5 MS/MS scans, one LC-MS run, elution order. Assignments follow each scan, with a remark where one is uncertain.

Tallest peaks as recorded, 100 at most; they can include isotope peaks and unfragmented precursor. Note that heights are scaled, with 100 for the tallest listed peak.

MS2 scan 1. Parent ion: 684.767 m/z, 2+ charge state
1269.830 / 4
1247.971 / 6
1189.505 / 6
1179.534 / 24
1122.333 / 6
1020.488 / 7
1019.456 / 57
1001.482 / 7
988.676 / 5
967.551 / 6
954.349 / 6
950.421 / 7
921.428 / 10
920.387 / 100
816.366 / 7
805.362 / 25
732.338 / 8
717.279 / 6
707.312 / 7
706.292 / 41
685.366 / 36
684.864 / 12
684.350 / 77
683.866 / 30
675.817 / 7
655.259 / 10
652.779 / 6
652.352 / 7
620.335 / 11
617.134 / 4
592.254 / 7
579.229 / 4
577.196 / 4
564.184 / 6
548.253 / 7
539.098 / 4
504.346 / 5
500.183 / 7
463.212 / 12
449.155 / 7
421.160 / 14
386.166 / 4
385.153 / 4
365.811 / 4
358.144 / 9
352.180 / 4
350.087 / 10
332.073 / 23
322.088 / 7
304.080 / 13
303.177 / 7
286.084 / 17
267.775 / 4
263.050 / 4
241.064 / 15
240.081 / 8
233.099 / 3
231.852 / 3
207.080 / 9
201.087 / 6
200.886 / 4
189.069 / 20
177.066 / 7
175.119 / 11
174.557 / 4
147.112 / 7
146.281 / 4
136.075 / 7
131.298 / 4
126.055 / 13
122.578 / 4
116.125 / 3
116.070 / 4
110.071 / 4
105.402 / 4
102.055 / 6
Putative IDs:
#1 [+42.0106]-M[+15.9949]C[+57.0215]VDVNEC[+57.0215]QR: 99%
Modifications: acetylation on the N-terminus, oxidation on M1, carbamidomethylation on C2 and carbamidomethylation on C8
Calculated monoisotopic mass: 1367.5268 Da
Share of listed intensity explained: 41%
Assignments: immonium E (102.055); y1 (175.119); b2-CH4SO (286.084); y2 (303.177); a2 (322.088); b2-H2O (332.073); b2 (350.087); b3-CH4SO (385.153); a3 (421.160); b3 (449.155); y3 (463.212); b4-CH4SO (500.183); b4 (564.184); y4 (592.254); y5 (706.292); y6 (805.362); y7 (920.387); y8 (1019.456)

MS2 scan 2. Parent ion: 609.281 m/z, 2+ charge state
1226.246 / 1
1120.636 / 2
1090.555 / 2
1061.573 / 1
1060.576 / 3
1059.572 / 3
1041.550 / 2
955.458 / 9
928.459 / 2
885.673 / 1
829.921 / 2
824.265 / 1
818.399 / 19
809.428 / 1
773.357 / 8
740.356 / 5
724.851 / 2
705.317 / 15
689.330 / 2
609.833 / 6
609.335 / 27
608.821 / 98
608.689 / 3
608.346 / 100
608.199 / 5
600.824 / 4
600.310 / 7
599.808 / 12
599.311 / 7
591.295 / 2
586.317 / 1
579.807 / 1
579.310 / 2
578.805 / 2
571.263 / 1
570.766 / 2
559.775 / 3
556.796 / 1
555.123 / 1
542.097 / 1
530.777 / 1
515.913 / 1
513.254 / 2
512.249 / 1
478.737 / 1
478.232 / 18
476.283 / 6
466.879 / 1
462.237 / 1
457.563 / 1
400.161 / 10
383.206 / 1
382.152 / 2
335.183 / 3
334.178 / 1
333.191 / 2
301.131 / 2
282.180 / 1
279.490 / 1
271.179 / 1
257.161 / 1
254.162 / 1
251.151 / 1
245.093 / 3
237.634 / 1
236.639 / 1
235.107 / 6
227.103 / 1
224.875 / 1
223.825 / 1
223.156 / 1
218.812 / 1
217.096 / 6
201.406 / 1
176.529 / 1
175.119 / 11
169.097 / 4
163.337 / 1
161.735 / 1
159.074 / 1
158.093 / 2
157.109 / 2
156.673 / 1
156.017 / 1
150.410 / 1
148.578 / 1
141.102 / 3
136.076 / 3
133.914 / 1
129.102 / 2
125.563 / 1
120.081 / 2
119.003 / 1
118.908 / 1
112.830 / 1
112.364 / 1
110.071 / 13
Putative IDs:
#1 [+42.0106]-GYHLNEEGTR: 99%
Modifications: acetylation on the N-terminus
Calculated monoisotopic mass: 1216.5473 Da
Share of listed intensity explained: 24%
Assignments: immonium H (110.071); immonium Y (136.076); y1-H2O (157.109); y1-NH3 (158.093); y1 (175.119); internal HL-CO (223.156); a2 (235.107); b2-H2O (245.093); internal HL (251.151); internal YH (301.131); y3 (333.191); b3-H2O (382.152); b3 (400.161); y4 (462.237); y8++ (478.232); y8++ isotope (478.737); y6 (705.317); y7 (818.399); y8 (955.458)

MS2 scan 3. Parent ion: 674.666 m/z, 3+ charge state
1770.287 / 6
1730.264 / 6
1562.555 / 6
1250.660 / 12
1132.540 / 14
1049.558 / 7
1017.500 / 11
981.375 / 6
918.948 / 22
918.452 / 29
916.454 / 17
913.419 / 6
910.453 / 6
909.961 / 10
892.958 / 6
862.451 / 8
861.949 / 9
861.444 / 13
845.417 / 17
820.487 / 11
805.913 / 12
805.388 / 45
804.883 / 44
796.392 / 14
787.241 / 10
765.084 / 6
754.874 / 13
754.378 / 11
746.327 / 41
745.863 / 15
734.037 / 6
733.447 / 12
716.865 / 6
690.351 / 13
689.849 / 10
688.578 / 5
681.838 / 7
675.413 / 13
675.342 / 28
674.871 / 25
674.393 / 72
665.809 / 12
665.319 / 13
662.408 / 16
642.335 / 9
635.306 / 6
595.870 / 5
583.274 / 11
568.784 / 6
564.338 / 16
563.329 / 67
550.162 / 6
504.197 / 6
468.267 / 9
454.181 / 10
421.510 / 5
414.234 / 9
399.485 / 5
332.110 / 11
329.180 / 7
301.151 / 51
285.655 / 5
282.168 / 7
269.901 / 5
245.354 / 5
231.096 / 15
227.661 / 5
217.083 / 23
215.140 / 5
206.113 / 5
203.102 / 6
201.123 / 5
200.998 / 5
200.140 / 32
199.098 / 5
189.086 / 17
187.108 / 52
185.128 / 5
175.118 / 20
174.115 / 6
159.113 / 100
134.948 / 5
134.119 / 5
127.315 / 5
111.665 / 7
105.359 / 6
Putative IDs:
#1 SVNLTEQNSN[+0.9840]NSAVPYKR: 50%
#2 SVNLTEQNSNN[+0.9840]SAVPYKR: 35%
#3 SVNLTEQN[+0.9840]SNNSAVPYKR: 10%
Too few site-determining ions to place the modification firmly.
Assignments (first sequence): a2 (159.113); y1 (175.118); b2 (187.108); internal TE-CO (203.102); internal LT (215.140); internal TE (231.096); y4++ (282.168); b3 (301.151); internal NLT (329.180); b4 (414.234); y4 (563.329); y4 isotope (564.338); y10++ (568.784); y5 (662.408); y12++ (689.849); y12++ isotope (690.351); y6 (733.447); b7-H2O (754.378); y14++ (804.883); y14++ isotope (805.388); y16++ (918.452); y16++ isotope (918.948); y9 (1049.558)

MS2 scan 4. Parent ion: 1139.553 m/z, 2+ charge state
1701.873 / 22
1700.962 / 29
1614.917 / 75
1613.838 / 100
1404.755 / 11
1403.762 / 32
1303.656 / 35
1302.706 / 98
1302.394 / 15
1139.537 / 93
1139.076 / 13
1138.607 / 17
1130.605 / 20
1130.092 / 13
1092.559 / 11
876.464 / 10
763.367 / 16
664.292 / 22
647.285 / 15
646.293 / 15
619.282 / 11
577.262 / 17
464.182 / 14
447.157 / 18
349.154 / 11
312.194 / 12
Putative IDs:
#1 QGYDLSPLTPLSELSVQC[+57.0215]N[+0.9840]R: 35%
#2 QGYDLSPLTPLSELSVQC[+57.0215]NR as its M+1 isotope: 30%
#3 QGYDLSPLTPLSELSVQ[+0.9840]C[+57.0215]NR: 20%
Assignments (first sequence): internal PLT (312.194); b3 (349.154); b4-NH3 (447.157); b4 (464.182); b5 (577.262); b6-H2O (646.293); b6-NH3 (647.285); b6 (664.292); y11 (1303.656); y15 (1701.873)

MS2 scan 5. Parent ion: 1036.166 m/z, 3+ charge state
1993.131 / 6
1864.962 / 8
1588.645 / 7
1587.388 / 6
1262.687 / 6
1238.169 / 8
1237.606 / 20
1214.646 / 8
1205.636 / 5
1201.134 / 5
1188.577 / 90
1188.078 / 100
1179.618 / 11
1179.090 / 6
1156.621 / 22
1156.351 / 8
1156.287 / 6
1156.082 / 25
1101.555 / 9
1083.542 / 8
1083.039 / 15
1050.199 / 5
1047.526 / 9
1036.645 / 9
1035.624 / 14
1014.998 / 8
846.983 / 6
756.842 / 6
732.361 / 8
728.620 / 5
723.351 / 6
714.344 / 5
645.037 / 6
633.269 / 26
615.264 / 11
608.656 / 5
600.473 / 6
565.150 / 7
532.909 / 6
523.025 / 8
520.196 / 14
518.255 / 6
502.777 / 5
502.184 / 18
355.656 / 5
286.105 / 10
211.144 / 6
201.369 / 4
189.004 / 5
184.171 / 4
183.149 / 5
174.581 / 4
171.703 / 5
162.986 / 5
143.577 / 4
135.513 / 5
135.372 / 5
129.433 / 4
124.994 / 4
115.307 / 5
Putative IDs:
#1 DSTSELVPIATQTYEAWLGHEYLHAM[+15.9949]K: 60%
#2 another sequence or form: 40%
Assignments: y3-NH3++ (174.581); b3-H2O (286.105); b5-H2O (502.184); b5 (520.196); b6-H2O (615.264); b6 (633.269); b7-H2O (714.344); y20-CH4SO++ (1156.082); y20-H2O++ (1179.090); y20++ (1188.078); y20++ isotope (1188.577); y21++ (1237.606)

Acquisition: This sample is of Homo sapiens origin. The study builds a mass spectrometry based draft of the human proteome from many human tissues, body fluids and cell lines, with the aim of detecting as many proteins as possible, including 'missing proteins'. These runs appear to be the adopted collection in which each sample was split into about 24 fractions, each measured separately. Cleavage enzyme: trypsin. Fragmentation by HCD.